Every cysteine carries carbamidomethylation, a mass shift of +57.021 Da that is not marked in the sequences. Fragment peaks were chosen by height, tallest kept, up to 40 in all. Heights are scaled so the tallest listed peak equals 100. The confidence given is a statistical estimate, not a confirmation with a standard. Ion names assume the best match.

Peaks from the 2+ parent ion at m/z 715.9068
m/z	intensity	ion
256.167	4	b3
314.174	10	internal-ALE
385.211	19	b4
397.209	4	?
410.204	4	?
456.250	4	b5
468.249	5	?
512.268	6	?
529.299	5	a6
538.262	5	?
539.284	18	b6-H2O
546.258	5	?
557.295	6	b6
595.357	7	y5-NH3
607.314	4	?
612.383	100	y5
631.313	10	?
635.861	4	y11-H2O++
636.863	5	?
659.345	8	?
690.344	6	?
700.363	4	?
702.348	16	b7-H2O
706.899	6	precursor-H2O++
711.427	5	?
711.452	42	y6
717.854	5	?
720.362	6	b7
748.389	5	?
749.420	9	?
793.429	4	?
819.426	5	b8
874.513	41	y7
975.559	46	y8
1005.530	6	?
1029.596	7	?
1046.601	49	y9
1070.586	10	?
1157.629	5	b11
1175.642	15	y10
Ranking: {"AALEATYVPLQVR": "99%"}
Calculated monoisotopic mass: 1429.7929 Da
Error: +4.3 ppm
Share of listed intensity explained: 78%
Bonds covered: 7 of 12
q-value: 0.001
Termini: one end was not made by the enzyme
Order not fixed by the main ion series: A1-L3, P9-Q11, V12-R13

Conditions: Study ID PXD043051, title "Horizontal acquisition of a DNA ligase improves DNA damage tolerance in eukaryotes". Organism(s): Adineta vaga. Conditions of this sample: material: whole animal soluble protein extract. The proteins were cleaved with trypsin. Mass spectrometer used: timsTOF Pro.